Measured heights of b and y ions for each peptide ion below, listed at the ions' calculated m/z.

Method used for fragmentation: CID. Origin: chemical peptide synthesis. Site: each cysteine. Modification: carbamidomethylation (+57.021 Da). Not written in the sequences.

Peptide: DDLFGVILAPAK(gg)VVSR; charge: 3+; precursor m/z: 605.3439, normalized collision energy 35
662.41(100) "y12^2+"
735.94(50) "y13^2+"
471.28(24) "y8^2+"
435.76(23) "y7^2+"
584.36(23) "y10^2+"
792.49(17) "y14^2+"
344.15(16) "b3"
491.21(12) "b4"
527.82(9) "y9^2+"
633.90(8) "y11^2+"
647.30(6) "b6"
870.52(5) "y7"
873.47(5) "b8"
944.51(4) "b9"
231.06(3) "b2"
460.29(2) "y4"
548.24(2) "b5"
760.39(2) "b7"
941.55(2) "y8"
262.15(1) "y2"
361.22(1) "y3"

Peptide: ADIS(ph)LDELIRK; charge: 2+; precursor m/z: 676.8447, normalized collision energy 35
658.42(100) "y5"
583.81(42) "y9^2+"
773.45(16) "y6"
527.27(15) "y8^2+"
641.33(14) "y10^2+"
529.38(13) "y4"
416.30(10) "y3"
886.54(9) "y7"
303.21(8) "y2"
580.24(6) "b5"
695.26(6) "b6"
387.23(4) "y6^2+"
467.15(4) "b4"
603.79(4) "b10^2+"
1206.58(4) "b10"
300.16(2) "b3"
329.72(2) "y5^2+"
443.77(2) "y7^2+"
1053.53(2) "y8"

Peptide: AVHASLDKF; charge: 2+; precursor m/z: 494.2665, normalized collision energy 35
409.21(100) "y3"
411.73(62) "b8^2+"
694.35(24) "b7"
680.36(19) "y6"
609.32(13) "y5"
822.45(12) "b8"
308.17(11) "b3"
379.21(11) "b4"
458.75(8) "y8^2+"
817.42(8) "y7"
166.09(7) "y1"
290.17(6) "b6^2+"
294.18(6) "y2"
466.24(6) "b5"
579.32(4) "b6"
347.68(2) "b7^2+"
522.29(2) "y4"

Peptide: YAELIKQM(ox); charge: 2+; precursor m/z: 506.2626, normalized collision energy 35
422.21(100) "y3"
535.29(98) "y4"
777.42(79) "y6"
648.37(70) "y5"
477.23(64) "b4"
235.11(47) "b2"
364.15(45) "b3"
590.32(45) "b5"
423.74(23) "b7^2+"
389.21(17) "y6^2+"
294.11(13) "y2"
846.47(13) "b7"
424.73(11) "y7^2+"
848.45(9) "y7"
359.71(6) "b6^2+"
718.41(6) "b6"
166.05(4) "y1"
324.69(4) "y5^2+"